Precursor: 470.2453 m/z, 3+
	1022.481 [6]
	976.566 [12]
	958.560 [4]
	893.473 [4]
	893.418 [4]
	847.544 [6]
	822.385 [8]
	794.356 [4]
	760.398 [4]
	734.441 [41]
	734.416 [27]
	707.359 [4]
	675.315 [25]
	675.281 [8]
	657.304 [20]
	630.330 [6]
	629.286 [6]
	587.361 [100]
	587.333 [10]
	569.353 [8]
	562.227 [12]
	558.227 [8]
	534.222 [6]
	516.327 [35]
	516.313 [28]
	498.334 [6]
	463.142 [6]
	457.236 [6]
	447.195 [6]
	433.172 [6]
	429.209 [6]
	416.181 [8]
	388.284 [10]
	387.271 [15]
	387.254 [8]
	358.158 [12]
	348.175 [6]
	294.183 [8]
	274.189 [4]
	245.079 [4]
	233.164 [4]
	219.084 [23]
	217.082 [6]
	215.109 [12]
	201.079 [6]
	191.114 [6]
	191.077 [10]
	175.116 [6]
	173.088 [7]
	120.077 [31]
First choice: SMVDELFAEIVR
How sure: 99%
Not ruled out: none
PTMs: none | Chemical formula: C62H101N15O20S | Bond coverage: 9 of 11 | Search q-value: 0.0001 | Protein: Ras-related protein Rap-2c (RAP2C, Q9Y3L5) | Measured neutral mass: 1407.714 Da | Residues the ladder does not order: S1-M2, V3-D4
Fragment matches: y1 at 175.116; b2 at 219.084; internal DE at 245.079; y2 at 274.189; y5^2+ at 294.183; y3 at 387.271; b4 at 433.172; internal VDEL at 457.236; y4 at 516.313; b5 at 562.227; y5-H2O at 569.353; y5 at 587.361; b6-H2O at 657.304; b6 at 675.315; y6 at 734.416; b7 at 822.385; b8 at 893.418; y8-H2O at 958.560; y8 at 976.566; b9 at 1022.481

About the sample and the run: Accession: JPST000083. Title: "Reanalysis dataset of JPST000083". Sample from Homo sapiens. Sample details: strain: 414C2 induced pluripotent stem cell line; material: cells. Digestion of the proteins employed trypsin. Measurements were performed with TripleTOF 5600 as the instrument.